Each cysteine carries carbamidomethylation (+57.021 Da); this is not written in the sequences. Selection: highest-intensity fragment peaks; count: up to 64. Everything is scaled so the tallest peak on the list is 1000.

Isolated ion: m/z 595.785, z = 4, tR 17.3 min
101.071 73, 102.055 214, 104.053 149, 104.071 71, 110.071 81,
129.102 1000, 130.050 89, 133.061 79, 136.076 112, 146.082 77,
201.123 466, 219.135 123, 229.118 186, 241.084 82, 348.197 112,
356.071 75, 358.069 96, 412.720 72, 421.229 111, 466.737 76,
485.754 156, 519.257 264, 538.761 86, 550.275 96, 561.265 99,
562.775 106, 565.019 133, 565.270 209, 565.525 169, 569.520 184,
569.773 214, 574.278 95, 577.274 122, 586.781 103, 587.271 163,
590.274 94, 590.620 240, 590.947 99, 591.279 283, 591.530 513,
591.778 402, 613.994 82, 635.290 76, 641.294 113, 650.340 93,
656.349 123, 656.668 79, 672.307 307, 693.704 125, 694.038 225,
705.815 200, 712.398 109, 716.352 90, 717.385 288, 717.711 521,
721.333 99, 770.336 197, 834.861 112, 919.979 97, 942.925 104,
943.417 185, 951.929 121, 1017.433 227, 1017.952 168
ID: KRLEGQEEEEDNRDSSMKLS
How sure: 90%
Lower-ranked matches: none found
Modified residues: none | Explained intensity: 41% | Bond coverage: 7 of 19 | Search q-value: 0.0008 | Protein: Chromogranin-A (CHGA, P10645) | Location: 356-375
Assignments:
101.071 73 (imm. Q), 102.055 214 (imm. E), 104.053 149 (imm. M), 104.071 71 (?), 110.071 81 (?),
129.102 1000 (?), 130.050 89 (?), 133.061 79 (?), 136.076 112 (?), 146.082 77 (?),
201.123 466 (y2-H2O), 219.135 123 (y2), 229.118 186 (?), 241.084 82 (?), 348.197 112 (b6-NH3++),
356.071 75 (?), 358.069 96 (?), 412.720 72 (b7-NH3++), 421.229 111 (b7++), 466.737 76 (?),
485.754 156 (b8++), 519.257 264 (y9++), 538.761 86 (?), 550.275 96 (b9++), 561.265 99 (?),
562.775 106 (?), 565.019 133 (?), 565.270 209 (?), 565.525 169 (?), 569.520 184 (?),
569.773 214 (?), 574.278 95 (?), 577.274 122 (?), 586.781 103 (?), 587.271 163 (?),
590.274 94 (?), 590.620 240 (?), 590.947 99 (?), 591.279 283 (precursor-H2O++++), 591.530 513 (precursor-NH3++++),
591.778 402 (precursor-NH3++++ M+1), 613.994 82 (?), 635.290 76 (?), 641.294 113 (y11++), 650.340 93 (?),
656.349 123 (?), 656.668 79 (?), 672.307 307 (b11++), 693.704 125 (?), 694.038 225 (?),
705.815 200 (y12++), 712.398 109 (?), 716.352 90 (?), 717.385 288 (?), 717.711 521 (?),
721.333 99 (b18+++), 770.336 197 (y13++), 834.861 112 (y14++), 919.979 97 (?), 942.925 104 (b16-H2O++),
943.417 185 (b16-NH3++), 951.929 121 (b16++), 1017.433 227 (?), 1017.952 168 (?)

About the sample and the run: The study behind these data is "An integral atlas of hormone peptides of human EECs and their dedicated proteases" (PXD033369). Source species: Homo sapiens. Lysates: urea lysis, methanol/chloroform peptide extraction; supernatants acidified. Reduction/alkylation, Oasis HLB SPE. Nano-LC C18 (Poroshell 50 cm), 95 min gradient, Orbitrap Exploris 480 DDA, stepped HCD. Sample conditions: genotype: wild type. Protease digestion: not performed. The instrument used was Orbitrap Exploris 480.